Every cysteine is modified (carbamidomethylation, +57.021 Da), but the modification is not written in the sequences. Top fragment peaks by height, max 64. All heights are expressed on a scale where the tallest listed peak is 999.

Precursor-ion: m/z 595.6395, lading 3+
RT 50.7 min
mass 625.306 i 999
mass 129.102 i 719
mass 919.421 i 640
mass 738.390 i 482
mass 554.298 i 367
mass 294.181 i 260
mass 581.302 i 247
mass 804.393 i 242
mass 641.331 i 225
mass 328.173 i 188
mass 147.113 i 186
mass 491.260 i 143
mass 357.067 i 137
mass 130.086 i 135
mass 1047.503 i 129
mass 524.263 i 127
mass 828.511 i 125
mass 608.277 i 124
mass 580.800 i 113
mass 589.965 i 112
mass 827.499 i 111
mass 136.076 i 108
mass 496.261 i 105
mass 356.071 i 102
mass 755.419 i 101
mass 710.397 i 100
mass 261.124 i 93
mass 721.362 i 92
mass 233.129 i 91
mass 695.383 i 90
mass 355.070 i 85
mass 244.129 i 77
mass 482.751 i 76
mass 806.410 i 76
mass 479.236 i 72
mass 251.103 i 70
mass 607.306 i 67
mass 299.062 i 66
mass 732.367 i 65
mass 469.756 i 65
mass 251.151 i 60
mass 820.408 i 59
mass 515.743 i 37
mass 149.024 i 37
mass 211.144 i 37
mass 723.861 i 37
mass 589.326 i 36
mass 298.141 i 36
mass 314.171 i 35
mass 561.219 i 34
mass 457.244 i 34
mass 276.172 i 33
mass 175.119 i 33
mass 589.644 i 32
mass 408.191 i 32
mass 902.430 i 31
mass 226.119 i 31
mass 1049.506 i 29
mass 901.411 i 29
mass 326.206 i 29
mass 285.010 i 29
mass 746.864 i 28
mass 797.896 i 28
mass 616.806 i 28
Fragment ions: b5+ (625.306); y1-H2O+ (129.102); y7+ (919.421); b6+ (738.390); y4+ (554.298); y2+ (294.181); y6+ (804.393); y5+ (641.331); b2+ (328.173); y1+ (147.113); b8++ (491.260); y1-NH3+ (130.086); y8++ (524.263); b5-NH3+ (608.277); y9++ (580.800); parent-NH3+++ (589.965); imm. Y (136.076); b4+ (496.261); a6+ (710.397); internal PY (261.124); b6-NH3+ (721.362); internal PY-CO (233.129); internal KD (244.129); b8-NH3++ (482.751); b4-NH3+ (479.236); internal YS (251.103); y8-NH3++ (515.743); internal PAE (298.141); internal AEI (314.171); y3+ (457.244); y2-H2O+ (276.172); internal PYF (408.191); y7-H2O+ (901.411)
Peptide: (carb)-QRPAEIKDYSPYFK
Confidence in the match: 0.99
Modifications: carbamylation on the N-terminus
Matched intensity: 75%
Bonds covered: 11 of 13
Protein match: Keratin, type I cytoskeletal 14 (KRT14, P02533)
Order not shown by the fragments: Q1-R2, P3-A4

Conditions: Source organism: Homo sapiens. enzyme=trypsin. Fragmentation | HCD.